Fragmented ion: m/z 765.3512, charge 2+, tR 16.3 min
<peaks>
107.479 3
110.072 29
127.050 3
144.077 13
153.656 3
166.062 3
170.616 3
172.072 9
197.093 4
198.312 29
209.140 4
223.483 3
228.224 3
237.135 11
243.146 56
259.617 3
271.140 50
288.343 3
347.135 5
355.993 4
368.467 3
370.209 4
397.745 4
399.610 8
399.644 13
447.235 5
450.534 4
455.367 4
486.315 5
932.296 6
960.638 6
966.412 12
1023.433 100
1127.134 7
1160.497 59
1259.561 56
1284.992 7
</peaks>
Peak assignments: 1023.433 y_10; 1160.497 y_11; 1259.561 y_12; 243.146 a_2; 271.140 b_2; 110.072 immonium H; 144.077 a_1; 966.412 y_9; 237.135 int VH; 172.072 b_1; 447.235 y_4; 209.140 int VH-CO; 370.209 b_3
Peptide candidates: {"[Carbamidomethyl]-NVVHGSDSTESANR": "35%", "something unlisted": "65%"}

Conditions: Sample species: Schistosoma mansoni. Conditions of this sample: material: esophageal fragment; time: adult, 45 days after mouse infection. Proteins were proteolysed with trypsin.